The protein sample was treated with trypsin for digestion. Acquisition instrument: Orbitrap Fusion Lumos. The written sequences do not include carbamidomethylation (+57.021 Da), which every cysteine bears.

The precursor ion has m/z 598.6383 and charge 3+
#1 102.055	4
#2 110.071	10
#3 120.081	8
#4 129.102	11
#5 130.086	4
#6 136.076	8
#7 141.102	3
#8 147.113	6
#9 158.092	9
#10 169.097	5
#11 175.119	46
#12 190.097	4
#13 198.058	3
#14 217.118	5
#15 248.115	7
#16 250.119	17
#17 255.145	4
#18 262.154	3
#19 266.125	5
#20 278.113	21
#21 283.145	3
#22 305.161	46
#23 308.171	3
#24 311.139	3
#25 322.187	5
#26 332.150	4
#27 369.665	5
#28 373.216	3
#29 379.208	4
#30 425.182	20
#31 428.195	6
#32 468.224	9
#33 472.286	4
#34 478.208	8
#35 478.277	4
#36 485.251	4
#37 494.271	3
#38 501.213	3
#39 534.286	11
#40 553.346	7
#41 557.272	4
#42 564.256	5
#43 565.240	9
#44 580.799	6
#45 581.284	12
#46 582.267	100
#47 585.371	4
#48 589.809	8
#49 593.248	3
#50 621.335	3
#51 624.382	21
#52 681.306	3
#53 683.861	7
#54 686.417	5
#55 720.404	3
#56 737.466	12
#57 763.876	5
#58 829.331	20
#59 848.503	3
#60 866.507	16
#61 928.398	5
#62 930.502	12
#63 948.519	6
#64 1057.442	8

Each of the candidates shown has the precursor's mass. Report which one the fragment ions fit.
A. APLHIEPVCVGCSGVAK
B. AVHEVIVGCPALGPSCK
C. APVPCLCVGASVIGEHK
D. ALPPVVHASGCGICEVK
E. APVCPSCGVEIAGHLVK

Answer: E
Matched b and y ions by option: 2 for A, 2 for B, 3 for C, 1 for D and 12 for E.

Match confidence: almost certain, 99%
Peak identities:
* 102.055 = immonium E
* 110.071 = immonium H
* 129.102 = y1-H2O
* 130.086 = y1-NH3
* 141.102 = a2
* 147.113 = y1
* 169.097 = b2
* 266.125 = internal AGH
* 308.171 = internal GHL
* 379.208 = internal IAGH
* 428.195 = b4
* 501.213 = internal PSCGV
* 553.346 = y5
* 624.382 = y6
* 683.861 = y13^2+
* 737.466 = y7
* 763.876 = y14^2+
* 829.331 = b8
* 848.503 = y8-H2O
* 866.507 = y8
* 928.398 = b9
* 1057.442 = b10